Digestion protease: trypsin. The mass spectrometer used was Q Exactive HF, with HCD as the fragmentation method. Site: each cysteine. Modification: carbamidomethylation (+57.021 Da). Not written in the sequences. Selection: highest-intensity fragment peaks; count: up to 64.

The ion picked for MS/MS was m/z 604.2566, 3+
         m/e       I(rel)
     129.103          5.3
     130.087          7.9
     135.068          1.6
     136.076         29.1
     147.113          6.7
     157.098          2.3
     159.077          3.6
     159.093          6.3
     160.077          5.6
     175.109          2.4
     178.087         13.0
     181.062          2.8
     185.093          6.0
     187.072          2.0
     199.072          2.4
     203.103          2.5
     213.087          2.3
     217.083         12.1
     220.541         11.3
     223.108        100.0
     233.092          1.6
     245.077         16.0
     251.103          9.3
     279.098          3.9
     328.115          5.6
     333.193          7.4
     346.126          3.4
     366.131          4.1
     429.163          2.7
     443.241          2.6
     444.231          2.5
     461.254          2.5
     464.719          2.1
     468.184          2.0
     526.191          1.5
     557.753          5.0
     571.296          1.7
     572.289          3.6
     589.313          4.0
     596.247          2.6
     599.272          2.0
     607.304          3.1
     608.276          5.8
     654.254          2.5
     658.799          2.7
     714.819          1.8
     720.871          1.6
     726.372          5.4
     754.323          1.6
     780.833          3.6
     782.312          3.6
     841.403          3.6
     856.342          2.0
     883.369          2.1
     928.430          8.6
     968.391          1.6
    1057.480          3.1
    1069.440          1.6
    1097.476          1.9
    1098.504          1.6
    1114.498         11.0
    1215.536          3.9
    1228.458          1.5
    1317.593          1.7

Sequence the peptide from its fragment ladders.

A neutral mass of 1809.748 Da follows from the precursor at m/z 604.2566 with charge 3+.

y ions in order from the C-terminus, measured from water plus a proton (19.018):
y1 147.113: +128.095 = K
y2 333.193: +186.080 = W
y3 461.254: +128.061 = Q
y4 589.313: +128.059 = Q
y5 726.372: +137.059 = H
y6 841.403: +115.031 = D
y7 928.430: +87.027 = S
y8 1057.480: +129.050 = E
y9 1114.498: +57.018 = G
y10 1215.536: +101.038 = T
From the end of the y ladder to the whole peptide (MH+): 595.22 = residues left unassigned

b ions: N-terminus first, starting mass one proton (1.007):
b2 251.103: +250.096 = a gap (could be S + Y, in either order)
b3 366.131: +115.028 = D

The complement of y 1215.536 lies 230.10 from b 366.131: a gap (could be E + T, or M + V, in either order)

Result: [gap 250.096]D[gap 230.10]TGESDHQQWK, incomplete where a mass is shown.

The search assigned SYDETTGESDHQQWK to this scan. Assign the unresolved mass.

Gap 250.096 -> SY (250.095)
Gap 230.10 -> ET (230.090)
Total: 1809.744 Da calculated, 1809.748 Da from the precursor.

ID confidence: near certain, 99%
Identified fragments: {"147.113": "y1", "333.193": "y2", "461.254": "y3", "589.313": "y4", "726.372": "y5", "841.403": "y6", "928.430": "y7", "464.719": "y7++", "1057.480": "y8", "1114.498": "y9", "557.753": "y9++", "1215.536": "y10", "608.276": "y10++", "658.799": "y11++", "780.833": "y13++", "251.103": "b2", "366.131": "b3", "129.103": "y1-H2O", "130.087": "y1-NH3", "443.241": "y3-H2O", "444.231": "y3-NH3", "572.289": "y4-NH3", "1097.476": "y9-NH3", "599.272": "y10-H2O++", "233.092": "b2-H2O", "223.108": "a2", "159.077": "internal TG", "175.109": "internal TT-CO", "185.093": "internal TT-H2O", "187.072": "internal GE", "199.072": "internal ES-H2O", "203.103": "internal TT", "217.083": "internal ES", "245.077": "internal DE", "279.098": "internal YD", "328.115": "internal DET-H2O", "346.126": "internal DET", "468.184": "internal SDHQ", "136.076": "immonium Y", "159.093": "immonium W"}